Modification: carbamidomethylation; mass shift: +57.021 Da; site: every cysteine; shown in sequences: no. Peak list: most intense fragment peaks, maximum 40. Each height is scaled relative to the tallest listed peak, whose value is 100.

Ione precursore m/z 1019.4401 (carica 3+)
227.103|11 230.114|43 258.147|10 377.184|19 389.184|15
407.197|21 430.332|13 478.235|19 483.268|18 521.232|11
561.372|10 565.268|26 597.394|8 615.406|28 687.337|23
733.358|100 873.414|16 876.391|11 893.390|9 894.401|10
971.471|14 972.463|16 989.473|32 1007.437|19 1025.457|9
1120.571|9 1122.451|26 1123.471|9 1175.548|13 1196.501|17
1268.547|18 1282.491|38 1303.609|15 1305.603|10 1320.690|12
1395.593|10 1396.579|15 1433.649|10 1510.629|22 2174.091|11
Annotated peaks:
internal PE 227.103
b2 230.114
y2-H2O 258.147
b3 377.184
y3-H2O 389.184
y3 407.197
y4 478.235
y5 565.268
y7 733.358
b7 876.391
y8 893.390
y8+i 894.401
b8-H2O 971.471
b8 989.473
y9 1007.437
y10 1122.451
b9 1175.548
y11 1282.491
b11 1433.649
First choice: TQFPESWLWEEIDLCDNCPASAMEK, probability 99%
Mods: only the fixed ones
Formula: C133H194N32O45S3
Theoretical neutral mass: 3055.3038 Da
Precursor mass error: -1.7 ppm
Matched intensity: 60%
Source protein: Complement C3a.1 precursor (c3a.1, A0A8M1P7C1)
Protein positions: 754-778
Species: Danio rerio

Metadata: The sample was taken from Danio rerio. Sample conditions: material: regenerating mandible tissue. Proteins were cut into peptides with trypsin. Note that the instrument was Q Exactive HF. These are deconvoluted peaks, so an ion of higher charge, the precursor included, can appear at its 1+ m/z.